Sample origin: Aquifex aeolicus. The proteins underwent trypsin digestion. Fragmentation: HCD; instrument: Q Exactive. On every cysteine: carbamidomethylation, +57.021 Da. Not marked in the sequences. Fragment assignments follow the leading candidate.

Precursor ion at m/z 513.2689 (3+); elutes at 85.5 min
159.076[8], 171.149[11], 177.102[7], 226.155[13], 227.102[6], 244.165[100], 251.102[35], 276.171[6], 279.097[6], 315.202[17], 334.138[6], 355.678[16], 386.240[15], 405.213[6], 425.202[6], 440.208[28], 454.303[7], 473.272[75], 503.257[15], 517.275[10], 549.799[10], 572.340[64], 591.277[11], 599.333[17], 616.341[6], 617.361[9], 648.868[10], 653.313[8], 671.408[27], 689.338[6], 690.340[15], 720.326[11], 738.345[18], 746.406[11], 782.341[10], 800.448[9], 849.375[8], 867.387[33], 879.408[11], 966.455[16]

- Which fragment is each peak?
  244.165 y2 +PK, 315.202 y3 +A, 386.240 y4 +A, 473.272 y5 +S, 572.340 y6 +V, 671.408 y7 +V, 800.448 y8 +E, 276.171 b2 +FK, 405.213 b3 +E, 591.277 b5 +EG, 738.345 b6 +F, 867.387 b7 +E, 966.455 b8 +V, 226.155 y2-H2O, 849.375 b7-H2O, 159.076 int(SA), 334.138 int(EGF)

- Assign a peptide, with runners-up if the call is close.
  FKEEGFEVVSAAPK
Match probability: 99%
Alternatives: n/a